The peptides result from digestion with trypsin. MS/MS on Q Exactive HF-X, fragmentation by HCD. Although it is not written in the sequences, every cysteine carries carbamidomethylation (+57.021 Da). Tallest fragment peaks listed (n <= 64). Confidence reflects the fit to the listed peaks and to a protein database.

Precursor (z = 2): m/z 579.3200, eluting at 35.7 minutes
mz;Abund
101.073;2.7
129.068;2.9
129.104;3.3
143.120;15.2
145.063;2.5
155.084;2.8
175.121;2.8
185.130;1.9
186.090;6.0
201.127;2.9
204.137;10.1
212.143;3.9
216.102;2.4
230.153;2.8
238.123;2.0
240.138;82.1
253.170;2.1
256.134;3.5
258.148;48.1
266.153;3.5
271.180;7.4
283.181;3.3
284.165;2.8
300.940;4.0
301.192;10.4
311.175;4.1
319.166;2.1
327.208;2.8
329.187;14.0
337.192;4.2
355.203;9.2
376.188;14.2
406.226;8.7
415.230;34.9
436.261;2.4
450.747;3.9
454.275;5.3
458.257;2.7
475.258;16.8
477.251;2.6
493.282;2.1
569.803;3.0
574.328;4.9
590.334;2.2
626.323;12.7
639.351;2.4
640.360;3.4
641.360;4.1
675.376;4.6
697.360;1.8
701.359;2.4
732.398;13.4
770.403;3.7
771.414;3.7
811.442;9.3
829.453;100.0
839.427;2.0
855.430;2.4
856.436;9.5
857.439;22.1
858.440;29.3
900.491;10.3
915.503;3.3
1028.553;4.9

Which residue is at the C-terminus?
Lysine (K)

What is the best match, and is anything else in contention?
GSLAPGTVVGDGK, confident

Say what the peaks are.
129.104 y1-H2O; 145.063 b2; 155.084 internal-PG; 185.130 internal-LA; 201.127 internal-SL; 204.137 y2; 230.153 a3; 238.123 internal-PGT-H2O; 240.138 b3-H2O; 256.134 internal-PGT; 258.148 b3; 301.192 a4; 311.175 b4-H2O; 319.166 y3; 329.187 b4; 355.203 internal-PGTV; 376.188 y4; 406.226 y9-H2O²⁺; 415.230 y9²⁺; 450.747 y10²⁺; 454.275 internal-PGTVV; 475.258 y5; 574.328 y6; 675.376 y7; 732.398 y8; 811.442 y9-H2O; 829.453 y9; 900.491 y10